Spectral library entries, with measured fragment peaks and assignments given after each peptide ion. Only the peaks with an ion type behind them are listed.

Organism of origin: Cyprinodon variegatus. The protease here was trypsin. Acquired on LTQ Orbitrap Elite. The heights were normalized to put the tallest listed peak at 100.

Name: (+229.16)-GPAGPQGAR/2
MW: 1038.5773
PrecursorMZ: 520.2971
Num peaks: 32
101.071 3 Q immonium
112.087 4 R-NH3 immonium
158.092 14 y1-NH3
175.119 30 y1
226.119 14 int. PAG
229.129 5 y2-NH3
230.170 37 intact tag
246.156 3 y2
259.197 9 a1
283.140 12 int. GPQ
286.151 4 y3-NH3
287.192 19 b1
303.178 5 y3
340.161 3 int. GPQG
354.177 6 int. AGPQ
427.287 11 a3
451.230 4 int. PAGPQ
455.282 17 b3
484.309 6 a4
511.262 9 y5-NH3
512.303 80 b4
528.289 10 y5
568.284 14 y6-NH3
585.310 13 y6
609.357 6 b5
656.348 9 y7
709.418 8 a6
736.372 7 y8-NH3
737.419 11 b6
753.402 19 y8
794.440 14 b7
1039.584 100 p
Conf.: secure

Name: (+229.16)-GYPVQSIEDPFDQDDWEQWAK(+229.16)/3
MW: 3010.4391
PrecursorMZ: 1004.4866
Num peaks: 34
101.071 8 Q immonium
102.055 6 E immonium
120.081 7 F immonium
159.092 37 W immonium
217.133 16 int. PF-CO
230.170 30 intact tag
244.094 8 int. DQ
245.129 6 int. PF
258.108 7 int. EQ
287.192 23 b1
302.114 9 int. DW
359.120 8 int. DQD
360.156 23 int. DPF
376.276 52 y1
422.260 29 a2
447.313 79 y2
450.255 100 b2
547.308 12 b3
618.382 22 a4
633.392 63 y3
646.376 55 b4
718.271 9 int. PFDQDD
744.421 10 y4-NH3
746.437 14 a5
761.448 17 y4
774.433 55 b5
833.468 7 a6
843.455 16 b6-H2O
861.465 43 b6
872.482 9 y5-H2O
890.493 23 y5
974.551 8 b7
1103.584 14 b8
1218.620 40 b9
Conf.: secure

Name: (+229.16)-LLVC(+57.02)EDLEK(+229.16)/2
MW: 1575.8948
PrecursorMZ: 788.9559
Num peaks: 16
230.170 100 intact tag
315.259 22 a1
343.254 48 b1
376.276 30 y1
405.108 8 int. C(+57.02)ED
428.344 5 a2
456.339 29 b2
505.316 9 y2
527.409 6 a3
555.407 11 b3
618.402 14 y3
733.426 6 y4
862.476 4 y5
959.503 15 b6
1022.496 8 y6
1121.561 7 y7
Conf.: secure

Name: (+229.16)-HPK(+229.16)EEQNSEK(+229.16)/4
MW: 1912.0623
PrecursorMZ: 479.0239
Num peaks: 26
101.071 5 Q immonium
102.055 7 E immonium
110.071 6 H immonium
184.118 15 b1++
230.170 100 intact tag
244.158 5 y2-H2O++
339.235 52 a1
367.229 66 b1
376.276 72 y1
403.234 5 b6+++
455.317 6 int. PK(+229.16)
487.307 16 y2-H2O
505.318 33 y2
584.361 15 int. PK(+229.16)E
592.350 26 y3
689.363 4 y4-NH3
706.392 7 y4
793.544 11 a3
821.540 57 b3
922.586 24 a4
950.584 58 b4
1051.630 39 a5
1079.623 75 b5
1179.687 9 a6
1207.679 15 b6
1321.731 7 b7
Conf.: secure

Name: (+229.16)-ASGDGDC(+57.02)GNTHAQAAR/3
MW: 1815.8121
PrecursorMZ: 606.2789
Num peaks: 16
110.071 63 H immonium
133.043 39 C(cam) immonium
175.120 42 y1
229.130 15 y2-NH3
230.171 32 intact tag
273.214 18 a1
300.167 16 y3-NH3
317.195 31 y3
327.179 23 y6++
388.239 22 b2
516.288 100 y5
560.287 53 b4
617.306 26 b5
653.346 39 y6
732.334 50 b6
754.396 17 y7
Conf.: secure